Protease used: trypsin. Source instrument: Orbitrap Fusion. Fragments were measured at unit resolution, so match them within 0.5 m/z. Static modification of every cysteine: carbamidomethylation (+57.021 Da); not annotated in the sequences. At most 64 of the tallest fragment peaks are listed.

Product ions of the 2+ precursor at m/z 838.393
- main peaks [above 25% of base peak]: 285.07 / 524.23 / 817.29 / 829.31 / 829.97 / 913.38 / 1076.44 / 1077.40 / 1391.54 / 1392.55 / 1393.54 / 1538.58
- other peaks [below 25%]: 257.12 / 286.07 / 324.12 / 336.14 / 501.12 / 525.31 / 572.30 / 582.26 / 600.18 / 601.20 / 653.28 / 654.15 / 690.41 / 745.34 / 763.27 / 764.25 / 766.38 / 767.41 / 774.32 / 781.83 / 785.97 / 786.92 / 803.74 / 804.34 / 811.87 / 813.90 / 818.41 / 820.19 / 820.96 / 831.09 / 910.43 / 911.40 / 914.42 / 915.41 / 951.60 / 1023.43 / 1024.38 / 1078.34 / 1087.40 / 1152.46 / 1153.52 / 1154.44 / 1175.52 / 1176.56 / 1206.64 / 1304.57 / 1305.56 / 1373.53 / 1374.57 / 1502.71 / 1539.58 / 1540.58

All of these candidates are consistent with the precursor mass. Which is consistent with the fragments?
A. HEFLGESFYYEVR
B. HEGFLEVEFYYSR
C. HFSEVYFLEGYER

C = HFSEVYFLEGYER.

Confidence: almost certain, 99%
Peak annotations: 257.12: a(2) | 285.07: b(2) | 501.12: b(4) | 524.23: y(4) | 525.31: y(4) 13C | 572.30: a(5) | 582.26: b(5)-H2O | 600.18: b(5) | 653.28: y(5) | 654.15: y(5) 13C | 745.34: b(6)-H2O | 763.27: b(6) | 764.25: b(6) 13C | 766.38: y(6) | 767.41: y(6) 13C | 829.31: parent-H2O²⁺ | 910.43: b(7) | 913.38: y(7) | 914.42: y(7) 13C | 1023.43: b(8) | 1024.38: b(8) 13C | 1076.44: y(8) | 1077.40: y(8) 13C | 1152.46: b(9) | 1153.52: b(9) 13C | 1175.52: y(9) | 1176.56: y(9) 13C | 1304.57: y(10) | 1305.56: y(10) 13C | 1373.53: y(11)-H2O | 1391.54: y(11) | 1392.55: y(11) 13C | 1538.58: y(12) | 1539.58: y(12) 13C